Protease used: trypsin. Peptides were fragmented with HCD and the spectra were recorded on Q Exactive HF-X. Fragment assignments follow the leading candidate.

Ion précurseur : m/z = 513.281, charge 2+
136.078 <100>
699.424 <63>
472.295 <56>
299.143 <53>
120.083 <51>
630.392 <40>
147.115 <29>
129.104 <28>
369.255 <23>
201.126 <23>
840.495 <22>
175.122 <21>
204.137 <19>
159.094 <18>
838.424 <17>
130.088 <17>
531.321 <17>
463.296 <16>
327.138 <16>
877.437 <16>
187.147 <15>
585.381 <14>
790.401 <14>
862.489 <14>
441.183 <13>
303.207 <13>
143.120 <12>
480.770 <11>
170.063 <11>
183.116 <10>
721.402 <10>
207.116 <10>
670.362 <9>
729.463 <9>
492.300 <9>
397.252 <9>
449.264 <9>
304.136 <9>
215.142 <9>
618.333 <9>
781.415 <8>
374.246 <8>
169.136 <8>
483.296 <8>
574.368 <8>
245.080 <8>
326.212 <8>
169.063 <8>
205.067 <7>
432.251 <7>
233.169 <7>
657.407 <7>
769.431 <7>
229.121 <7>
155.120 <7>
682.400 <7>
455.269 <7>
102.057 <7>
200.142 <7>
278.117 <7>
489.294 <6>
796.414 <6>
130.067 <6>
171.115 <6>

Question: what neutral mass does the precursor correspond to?
That works out to 1024.547 Da: (m/z − 1.00728) × 2.

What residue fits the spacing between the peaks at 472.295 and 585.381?
The gap comes to 113.086. The residue that fits is leucine or isoleucine (L/I), residue mass 113.084.

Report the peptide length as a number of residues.
It contains 8 residues.

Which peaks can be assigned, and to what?
136.078 imm(Y), 699.424 y6, 472.295 y4, 299.143 a2, 175.122 y1, 327.138 b2, 585.381 y5, 862.489 y7, 441.183 b3, 682.400 y6-NH3, 455.269 y4-NH3

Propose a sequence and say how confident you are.
YYNLPISR - very high

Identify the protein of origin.
N-acetylmuramoyl-L-alanine amidase (CNY62_01425, A0A1D2L711, Brochothrix thermosphacta), residues 118 to 125.

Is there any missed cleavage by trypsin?
No missed cleavages.

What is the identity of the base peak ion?
The peak at m/z 136.078 belongs to imm(Y), i.e. the immonium ion of tyrosine.